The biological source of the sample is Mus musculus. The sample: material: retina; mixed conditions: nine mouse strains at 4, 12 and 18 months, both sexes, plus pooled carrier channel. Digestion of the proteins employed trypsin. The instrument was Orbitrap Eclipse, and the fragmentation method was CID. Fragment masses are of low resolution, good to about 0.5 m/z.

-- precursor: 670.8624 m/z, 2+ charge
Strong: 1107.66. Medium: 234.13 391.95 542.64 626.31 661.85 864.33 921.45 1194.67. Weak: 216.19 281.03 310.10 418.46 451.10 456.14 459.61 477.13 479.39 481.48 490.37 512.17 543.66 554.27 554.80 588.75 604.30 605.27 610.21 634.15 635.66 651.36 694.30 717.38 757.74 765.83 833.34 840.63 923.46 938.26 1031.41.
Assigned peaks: 216.19 -> y2-H2O | 234.13 -> y2 | 418.46 -> b1 | 477.13 -> y4 | 604.30 -> b3 | 661.85 -> parent-H2O²⁺ | 717.38 -> b4 | 864.33 -> b5 | 921.45 -> b6 | 923.46 -> y8 | 1107.66 -> b7 | 1194.67 -> b8
Proposed sequence: (tmtpro)-LADLFGWSQ
Estimated probability: 99%
Modified residues: a TMTpro tag on the N-terminus | Molecular formula: C57[13C]7H94N12[15N]2O17 | Monoisotopic mass: 1339.7097 Da | Intensity explained: 60% | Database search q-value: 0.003 | Organism: Mus musculus | Precursor neutral mass: 1339.710 Da | Stretches of unproven order: A2-D3